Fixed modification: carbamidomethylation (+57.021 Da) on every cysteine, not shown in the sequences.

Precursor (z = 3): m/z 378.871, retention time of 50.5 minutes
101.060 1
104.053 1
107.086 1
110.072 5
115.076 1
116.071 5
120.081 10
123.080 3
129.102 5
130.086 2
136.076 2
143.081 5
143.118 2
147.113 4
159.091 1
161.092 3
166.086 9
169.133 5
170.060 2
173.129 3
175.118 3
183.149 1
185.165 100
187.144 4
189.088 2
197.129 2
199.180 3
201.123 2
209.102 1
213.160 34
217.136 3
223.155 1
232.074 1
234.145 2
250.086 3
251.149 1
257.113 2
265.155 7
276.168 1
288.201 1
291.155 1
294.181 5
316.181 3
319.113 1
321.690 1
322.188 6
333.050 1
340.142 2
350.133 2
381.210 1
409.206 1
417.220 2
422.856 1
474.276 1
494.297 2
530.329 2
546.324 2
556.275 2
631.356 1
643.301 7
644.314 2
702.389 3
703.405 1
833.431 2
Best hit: STIMAHLFSK (0.90)
Backbone bonds with an ion: 8 of 9
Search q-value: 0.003
Neutral mass: 1133.591 Da
Order not shown by the fragments: S1-T2
Peak labels: imm(M) (104.05); imm(H) (110.07); imm(F) (120.08); y_1-18 (129.10); y_1-17 (130.09); y_1 (147.11); a_2 (161.09); b_2 (189.09); y_2 (234.15); y_5^2 (316.18); y_3 (381.21); y_7^2 (417.22); y_4 (494.30); y_5 (631.36); y_6 (702.39); y_7 (833.43)

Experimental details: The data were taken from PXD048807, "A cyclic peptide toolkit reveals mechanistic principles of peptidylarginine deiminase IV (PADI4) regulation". The sample was taken from Mus musculus. Recorded for this sample: strain: E14 mouse embryonic stem cells; material: cell lysate; genotype: stable expression of human PADI4; extract: cyclic peptide pull-down. Proteins were proteolysed with trypsin. The instrument was Q Exactive, and the fragmentation method was HCD.